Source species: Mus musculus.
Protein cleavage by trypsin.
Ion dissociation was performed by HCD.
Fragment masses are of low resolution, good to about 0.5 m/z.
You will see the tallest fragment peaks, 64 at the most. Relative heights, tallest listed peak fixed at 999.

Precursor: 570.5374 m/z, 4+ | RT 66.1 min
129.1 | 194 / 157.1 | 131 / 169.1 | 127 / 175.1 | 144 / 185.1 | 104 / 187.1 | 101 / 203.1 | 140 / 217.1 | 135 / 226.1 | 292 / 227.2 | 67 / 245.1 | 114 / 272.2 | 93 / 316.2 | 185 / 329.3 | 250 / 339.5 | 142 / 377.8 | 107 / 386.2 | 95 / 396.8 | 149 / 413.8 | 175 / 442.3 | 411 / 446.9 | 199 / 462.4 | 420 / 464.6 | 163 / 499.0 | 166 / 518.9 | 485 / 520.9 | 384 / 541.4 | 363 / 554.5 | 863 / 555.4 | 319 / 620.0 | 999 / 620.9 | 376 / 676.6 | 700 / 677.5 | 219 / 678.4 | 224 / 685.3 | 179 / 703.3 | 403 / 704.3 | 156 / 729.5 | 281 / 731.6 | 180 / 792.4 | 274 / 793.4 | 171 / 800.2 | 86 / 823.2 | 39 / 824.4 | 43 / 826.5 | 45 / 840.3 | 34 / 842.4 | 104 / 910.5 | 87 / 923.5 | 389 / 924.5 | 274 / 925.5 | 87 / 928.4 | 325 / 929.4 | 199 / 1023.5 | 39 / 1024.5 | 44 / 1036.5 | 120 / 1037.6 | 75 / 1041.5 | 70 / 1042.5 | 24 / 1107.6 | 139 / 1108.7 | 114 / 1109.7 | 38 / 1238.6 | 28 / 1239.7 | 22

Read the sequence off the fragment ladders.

For the precursor at m/z 570.5374 in charge state 4+, the neutral mass is 2278.120 Da.

Series: y; read from: C-terminus; start: water plus a proton (19.018):
y1 175.1: +156.1 = R
y2 272.2: +97.1 = P
y3 329.3: +57.1 = G
y4 442.3: +113.0 = L/I
y5 541.4: +99.1 = V
y6 678.4: +137.0 = H
y7 792.4: +114.0 = N
y8 923.5: +131.1 = M
y9 1036.5: +113.0 = L/I
y10 1107.6: +71.1 = A
y11 1238.6: +131.0 = M
Whole peptide (MH+) minus the last y ion: 1040.5 = residues not identified by this step

b ladder as read from the N-terminus, with a proton (1.007) as the base:
b? 187.1: +186.1 = perhaps W, or A + D, or E + G, or S + V (order unknown)
b? 703.3: +516.2 = residues not identified by this step
b? 800.2: +96.9 = P
b? 928.4: +128.2 = K/Q
b? 1041.5: +113.1 = L/I

Combined: [186.1][516.2]P(K/Q)LMALMNHVLGPR. These steps give only the mass of each gap. Any L could be I.

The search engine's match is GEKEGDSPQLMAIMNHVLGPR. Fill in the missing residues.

186.1 Da is GE, whose residues add up to 186.064.
516.2 Da is KEGDS, whose residues add up to 516.218.
Its calculated mass is 2278.120 Da, and the precursor gives 2278.120.

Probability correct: 0.99
Peak assignments: y1 = 175.1; y2 = 272.2; y3 = 329.3; y4 = 442.3; y5 = 541.4; y6 = 678.4; y7 = 792.4; y7(2+) = 396.8; y8 = 923.5; y8(2+) = 462.4; y9 = 1036.5; y9(2+) = 518.9; y10 = 1107.6; y10(2+) = 554.5; y11 = 1238.6; y11(2+) = 620.0; y11(3+) = 413.8; y12(2+) = 676.6; b2 = 187.1; b7 = 703.3; b8 = 800.2; b9 = 928.4; b10 = 1041.5; y1-H2O = 157.1; b2-H2O = 169.1; b7-H2O = 685.3; b10-H2O = 1023.5; b10-NH3 = 1024.5; b17-H2O(2+) or b9-H2O = 910.5; b7 isotope = 704.3; y7 isotope = 793.4; y8 isotope = 924.5; b9 isotope = 929.4; y9 isotope = 1037.6; b10 isotope = 1042.5; y10 isotope = 1108.7; y11 isotope = 1239.7